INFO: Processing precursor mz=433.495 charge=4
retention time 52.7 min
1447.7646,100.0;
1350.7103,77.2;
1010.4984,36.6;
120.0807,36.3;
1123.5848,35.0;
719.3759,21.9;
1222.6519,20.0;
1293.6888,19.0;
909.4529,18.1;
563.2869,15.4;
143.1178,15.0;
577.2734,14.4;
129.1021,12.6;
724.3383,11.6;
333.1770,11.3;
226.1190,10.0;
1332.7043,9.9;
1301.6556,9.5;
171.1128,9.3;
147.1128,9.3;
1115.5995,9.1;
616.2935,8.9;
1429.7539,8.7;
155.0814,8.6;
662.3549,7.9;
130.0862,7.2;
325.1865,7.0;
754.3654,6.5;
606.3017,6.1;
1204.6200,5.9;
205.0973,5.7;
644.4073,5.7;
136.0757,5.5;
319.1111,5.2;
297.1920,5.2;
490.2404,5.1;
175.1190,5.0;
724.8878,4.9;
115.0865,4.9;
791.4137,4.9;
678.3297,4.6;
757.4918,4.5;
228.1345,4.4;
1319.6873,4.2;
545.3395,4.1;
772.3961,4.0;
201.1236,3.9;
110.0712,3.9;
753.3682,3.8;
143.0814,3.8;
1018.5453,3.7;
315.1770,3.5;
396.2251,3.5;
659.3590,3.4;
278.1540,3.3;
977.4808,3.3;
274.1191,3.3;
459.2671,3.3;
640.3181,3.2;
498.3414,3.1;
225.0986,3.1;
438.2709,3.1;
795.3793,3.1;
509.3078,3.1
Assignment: IGLPGAVLTHRPADGEK
Estimated confidence: 0.99
Could also be: none found
Formula: C76H127N23O23 | Intensity explained: 62% | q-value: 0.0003
Interpreted peaks:
1447.7646,100.0 "y14";
1350.7103,77.2 "y13";
1010.4984,36.6 "y9";
120.0807,36.3 "unassigned";
1123.5848,35.0 "y10";
719.3759,21.9 "unassigned";
1222.6519,20.0 "y11";
1293.6888,19.0 "y12";
909.4529,18.1 "y8";
563.2869,15.4 "unassigned";
143.1178,15.0 "a2";
577.2734,14.4 "unassigned";
129.1021,12.6 "y1-H2O";
724.3383,11.6 "unassigned";
333.1770,11.3 "y3";
226.1190,10.0 "internal PGA";
1332.7043,9.9 "y13-H2O";
1301.6556,9.5 "unassigned";
171.1128,9.3 "b2";
147.1128,9.3 "y1";
1115.5995,9.1 "unassigned";
616.2935,8.9 "y6";
1429.7539,8.7 "y14-H2O";
155.0814,8.6 "internal PG";
662.3549,7.9 "unassigned";
130.0862,7.2 "y1-NH3";
325.1865,7.0 "internal GLPG";
754.3654,6.5 "unassigned";
606.3017,6.1 "unassigned";
1204.6200,5.9 "unassigned";
205.0973,5.7 "unassigned";
644.4073,5.7 "unassigned";
136.0757,5.5 "unassigned";
319.1111,5.2 "unassigned";
297.1920,5.2 "unassigned";
490.2404,5.1 "unassigned";
175.1190,5.0 "unassigned";
724.8878,4.9 "unassigned";
115.0865,4.9 "unassigned";
791.4137,4.9 "unassigned";
678.3297,4.6 "unassigned";
757.4918,4.5 "unassigned";
228.1345,4.4 "internal GAV";
1319.6873,4.2 "unassigned";
545.3395,4.1 "unassigned";
772.3961,4.0 "y7";
201.1236,3.9 "unassigned";
110.0712,3.9 "Imm-H";
753.3682,3.8 "unassigned";
143.0814,3.8 "unassigned";
1018.5453,3.7 "unassigned";
315.1770,3.5 "unassigned";
396.2251,3.5 "unassigned";
659.3590,3.4 "unassigned";
278.1540,3.3 "unassigned";
977.4808,3.3 "unassigned";
274.1191,3.3 "unassigned";
459.2671,3.3 "unassigned";
640.3181,3.2 "unassigned";
498.3414,3.1 "unassigned";
225.0986,3.1 "unassigned";
438.2709,3.1 "b5";
795.3793,3.1 "unassigned";
509.3078,3.1 "b6"

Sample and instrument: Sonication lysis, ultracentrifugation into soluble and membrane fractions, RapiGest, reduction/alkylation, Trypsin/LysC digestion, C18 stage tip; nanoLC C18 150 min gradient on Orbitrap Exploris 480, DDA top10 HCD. Digestion: trypsin. Acquired on Orbitrap Exploris 480.